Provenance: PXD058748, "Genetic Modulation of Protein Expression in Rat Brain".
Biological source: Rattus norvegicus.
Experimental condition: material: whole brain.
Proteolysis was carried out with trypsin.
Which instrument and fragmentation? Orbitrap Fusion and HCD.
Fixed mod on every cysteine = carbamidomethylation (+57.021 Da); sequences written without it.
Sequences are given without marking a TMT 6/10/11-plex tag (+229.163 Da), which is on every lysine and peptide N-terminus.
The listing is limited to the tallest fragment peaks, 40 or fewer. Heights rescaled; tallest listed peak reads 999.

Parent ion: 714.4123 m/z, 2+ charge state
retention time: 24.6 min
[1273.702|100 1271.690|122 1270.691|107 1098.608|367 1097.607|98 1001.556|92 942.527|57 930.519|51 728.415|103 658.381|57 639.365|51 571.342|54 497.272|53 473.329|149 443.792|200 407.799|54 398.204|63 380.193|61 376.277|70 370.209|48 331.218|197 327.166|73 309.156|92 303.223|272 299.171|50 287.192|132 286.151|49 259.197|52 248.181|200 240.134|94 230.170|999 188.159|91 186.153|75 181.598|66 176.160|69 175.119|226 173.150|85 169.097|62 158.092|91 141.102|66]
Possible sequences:
1) TPAASAVNLAGAR [0.90]
Modified residues: only the fixed ones; Molecular formula: C58[13C]4H107N18[15N]O19; Explained intensity: 48%; Bonds covered: 3 of 12; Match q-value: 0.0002; Measured neutral mass: 1426.810 Da; Order taken from the database: P2-A6, V7-A12
Fragment ions:
[1273.702|100[none] 1271.690|122[none] 1270.691|107[none] 1098.608|367[none] 1097.607|98[y12] 1001.556|92[none] 942.527|57[none] 930.519|51[none] 728.415|103[b6] 658.381|57[none] 639.365|51[b5-H2O] 571.342|54[none] 497.272|53[internal PAASAV] 473.329|149[none] 443.792|200[none] 407.799|54[none] 398.204|63[internal PAASA] 380.193|61[none] 376.277|70[none] 370.209|48[none] 331.218|197[b1] 327.166|73[internal PAAS] 309.156|92[none] 303.223|272[a1] 299.171|50[internal NLA] 287.192|132[none] 286.151|49[y3-NH3] 259.197|52[none] 248.181|200[none] 240.134|94[internal PAA] 230.170|999[tag ion] 188.159|91[none] 186.153|75[none] 181.598|66[none] 176.160|69[none] 175.119|226[y1] 173.150|85[none] 169.097|62[none] 158.092|91[y1-NH3] 141.102|66[none]]